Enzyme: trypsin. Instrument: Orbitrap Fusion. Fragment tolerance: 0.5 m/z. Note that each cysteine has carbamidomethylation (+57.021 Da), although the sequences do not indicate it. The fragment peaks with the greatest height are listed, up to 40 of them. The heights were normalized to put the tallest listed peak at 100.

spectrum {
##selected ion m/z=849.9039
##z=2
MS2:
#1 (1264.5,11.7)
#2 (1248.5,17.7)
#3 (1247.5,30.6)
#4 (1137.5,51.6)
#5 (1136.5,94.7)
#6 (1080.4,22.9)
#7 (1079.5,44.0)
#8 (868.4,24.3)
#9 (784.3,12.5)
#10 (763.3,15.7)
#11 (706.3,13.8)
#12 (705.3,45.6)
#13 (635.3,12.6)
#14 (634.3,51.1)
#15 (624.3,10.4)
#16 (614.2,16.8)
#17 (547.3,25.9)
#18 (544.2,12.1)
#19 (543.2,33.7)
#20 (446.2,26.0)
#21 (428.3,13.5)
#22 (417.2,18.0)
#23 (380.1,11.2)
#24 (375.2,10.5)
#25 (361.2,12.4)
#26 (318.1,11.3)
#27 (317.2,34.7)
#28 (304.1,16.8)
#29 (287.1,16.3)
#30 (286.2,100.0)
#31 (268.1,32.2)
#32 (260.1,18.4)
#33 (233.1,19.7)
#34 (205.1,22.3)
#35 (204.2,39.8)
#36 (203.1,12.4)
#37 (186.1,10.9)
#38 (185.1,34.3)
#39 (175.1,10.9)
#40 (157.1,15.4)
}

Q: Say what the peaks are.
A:
y2+	204.2
y3+	317.2
y4+	446.2
y5+	547.3
y6+	634.3
y7+	705.3
y8+	868.4
y10+	1079.5
y11+	1136.5
y12+	1264.5
b2+	203.1
b3+	304.1
y4-H2O+	428.3
b2-H2O+	185.1
b3-H2O+	286.2
b4-H2O+	417.2
a2+	175.1
y6+ M+1	635.3
y7+ M+1	706.3
y10+ M+1	1080.4
y11+ M+1	1137.5

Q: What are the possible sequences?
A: TTTMQGPNYASTEIGK
Conf.: 0.99

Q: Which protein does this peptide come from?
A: Phycocyanin, alpha subunit (Tery_5048, Q10UW8), residues 66 to 81.

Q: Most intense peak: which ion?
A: Ion b3-H2O+ is the peak at m/z 286.2: the first 3 residues (TTT), charge 1+ after loss of water.

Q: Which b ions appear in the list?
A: b2 and b3.

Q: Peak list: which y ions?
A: y2, y3, y4, y5, y6, y7, y8, y10, y11 and y12.